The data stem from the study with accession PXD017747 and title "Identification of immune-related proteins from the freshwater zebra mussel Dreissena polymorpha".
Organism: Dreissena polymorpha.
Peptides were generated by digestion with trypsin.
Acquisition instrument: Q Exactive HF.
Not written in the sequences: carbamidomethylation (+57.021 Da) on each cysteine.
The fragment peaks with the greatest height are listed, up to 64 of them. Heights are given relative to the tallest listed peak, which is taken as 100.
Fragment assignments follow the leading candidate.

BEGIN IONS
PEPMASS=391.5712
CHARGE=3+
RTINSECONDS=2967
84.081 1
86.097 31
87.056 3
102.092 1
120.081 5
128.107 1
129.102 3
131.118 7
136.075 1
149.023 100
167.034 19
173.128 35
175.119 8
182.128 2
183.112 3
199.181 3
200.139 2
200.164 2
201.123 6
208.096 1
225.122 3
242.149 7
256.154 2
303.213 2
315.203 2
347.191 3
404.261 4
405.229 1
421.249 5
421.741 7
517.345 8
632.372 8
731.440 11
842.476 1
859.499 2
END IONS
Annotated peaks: {"173.128": "a(2)", "86.097": "L/I immonium", "731.440": "y(6)", "175.119": "y(1)", "632.372": "y(5)", "517.345": "y(4)", "242.149": "internal LQ", "421.741": "y(7)-NH3++", "201.123": "b(2)", "421.249": "y(7)-H2O++", "404.261": "y(3)", "183.112": "b(2)-H2O", "859.499": "y(7)", "303.213": "y(2)", "842.476": "y(7)-NH3", "84.081": "K-NH3 immonium"}
Peptide call: SLLQVDLTKR [99%]
Mods: none | Chemical formula: C51H93N15O16 | Calculated monoisotopic mass: 1171.6925 Da | Share of listed intensity explained: 46% | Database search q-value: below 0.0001 | Protein match: cAMP-dependent protein kinase (DPMN_091467, A0A9D4R011) | Residues: 274-283 | Precursor neutral mass: 1171.692 Da